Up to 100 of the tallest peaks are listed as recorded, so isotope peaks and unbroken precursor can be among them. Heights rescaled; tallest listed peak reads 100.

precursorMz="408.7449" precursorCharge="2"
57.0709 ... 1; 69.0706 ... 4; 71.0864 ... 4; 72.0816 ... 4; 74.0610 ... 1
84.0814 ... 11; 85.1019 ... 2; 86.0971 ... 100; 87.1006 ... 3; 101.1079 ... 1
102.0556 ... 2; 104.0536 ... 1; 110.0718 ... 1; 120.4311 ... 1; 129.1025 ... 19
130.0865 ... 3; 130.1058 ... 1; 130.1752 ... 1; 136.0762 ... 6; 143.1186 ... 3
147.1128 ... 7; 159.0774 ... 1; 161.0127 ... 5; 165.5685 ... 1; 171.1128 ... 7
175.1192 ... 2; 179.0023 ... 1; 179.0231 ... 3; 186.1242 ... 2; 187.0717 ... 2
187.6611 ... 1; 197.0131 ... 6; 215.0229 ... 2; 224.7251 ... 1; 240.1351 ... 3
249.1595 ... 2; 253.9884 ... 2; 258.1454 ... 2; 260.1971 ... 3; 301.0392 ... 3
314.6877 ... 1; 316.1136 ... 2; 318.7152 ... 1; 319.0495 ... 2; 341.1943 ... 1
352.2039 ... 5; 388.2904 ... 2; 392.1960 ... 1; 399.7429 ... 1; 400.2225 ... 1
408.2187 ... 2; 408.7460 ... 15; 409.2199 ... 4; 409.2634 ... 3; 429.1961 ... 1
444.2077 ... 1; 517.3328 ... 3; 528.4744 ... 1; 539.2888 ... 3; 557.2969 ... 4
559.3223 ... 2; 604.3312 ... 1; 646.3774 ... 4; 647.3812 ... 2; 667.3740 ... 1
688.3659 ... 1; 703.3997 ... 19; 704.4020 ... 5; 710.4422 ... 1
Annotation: 147.1128 is y1, 260.1971 is y2, 388.2904 is y3, 517.3328 is y4, 646.3774 is y5, 703.3997 is y6, 352.2039 is y6^2+, 171.1128 is b2, 429.1961 is b4, 557.2969 is b5, 129.1025 is y1-H2O, 130.0865 is y1-NH3, 314.6877 is y5-H2O^2+, 539.2888 is b5-H2O, 143.1186 is a2, 399.7429 is p-H2O^2+, 408.7460 is p^2+, 159.0774 is int(GE-CO), 187.0717 is int(GE), 240.1351 is int(EK-H2O), 258.1454 is int(EK), 316.1136 is int(GEE), 444.2077 is int(GEEK), 84.0814 is Imm-K-NH3, 86.0971 is Imm-L/I, 101.1079 is Imm-K, 102.0556 is Imm-E, 87.1006 is Imm-L/I M+1, 130.1058 is y1-H2O M+1, 647.3812 is y5 M+1, 704.4020 is y6 M+1
Proposed sequence: IGEEKLK (very strong)
Modified residues: none
Elemental formula: C36H65N9O12
Theoretical neutral mass: 815.4753 Da
Error: -0.0 ppm
Bonds covered: 6 of 6
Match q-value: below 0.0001
Measured neutral mass: 815.475 Da

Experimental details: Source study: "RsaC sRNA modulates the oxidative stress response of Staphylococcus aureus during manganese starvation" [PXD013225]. Sample origin: Staphylococcus aureus. The sample: material: cytoplasmic proteins; method: label-free nanoLC-MS/MS. Proteins were proteolysed with trypsin.